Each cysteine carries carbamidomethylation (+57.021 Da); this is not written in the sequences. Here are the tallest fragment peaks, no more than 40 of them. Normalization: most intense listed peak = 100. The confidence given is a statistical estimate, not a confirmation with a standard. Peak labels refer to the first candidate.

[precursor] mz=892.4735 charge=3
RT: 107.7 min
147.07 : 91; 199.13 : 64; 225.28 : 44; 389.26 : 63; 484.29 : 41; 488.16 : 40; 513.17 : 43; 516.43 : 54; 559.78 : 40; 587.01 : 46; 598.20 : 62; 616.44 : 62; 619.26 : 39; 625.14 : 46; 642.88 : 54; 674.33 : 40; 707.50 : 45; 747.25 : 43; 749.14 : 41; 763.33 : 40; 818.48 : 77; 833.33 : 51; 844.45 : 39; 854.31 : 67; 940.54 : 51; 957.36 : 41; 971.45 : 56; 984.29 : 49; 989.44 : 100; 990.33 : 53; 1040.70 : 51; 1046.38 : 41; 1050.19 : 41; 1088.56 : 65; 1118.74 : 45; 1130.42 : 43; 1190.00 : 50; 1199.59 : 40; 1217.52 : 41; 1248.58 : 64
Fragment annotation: y1 +K 147.07 | y3 +EI 389.26 | y4 +V 488.16 | y5 +Q 616.44 | y8 +DEE 989.44 | y9 +V 1088.56 | y10 +E 1217.52 | y12^2 +YL 747.25 | b15^2 844.45 | b21-H2O^2 or y10-H2O 1199.59 | y8 iso1 990.33
Peptide matches:
#1 LQAEILSVITNYLEVDEEQVEIK [fairly confident, 90%]
Mods: none; Bonds covered: 8 of 22; Source protein: Cell division topological specificity factor (minE, D6GSJ4); Neutral mass: 2674.399 Da; Order taken from the database: L1-N11, Y12-L13, D16-E18, E21-I22

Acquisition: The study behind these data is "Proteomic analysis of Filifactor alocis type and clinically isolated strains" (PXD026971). The material is from Filifactor alocis. Experimental condition: material: cells; medium: fastidious anaerobe agar; time: 3 days; extract: tryptic digest (PreOmics iST). The protein sample was treated with trypsin for digestion. MS/MS on Orbitrap Fusion, fragmentation by HCD. The fragment scans are low resolution (about ±0.5 m/z).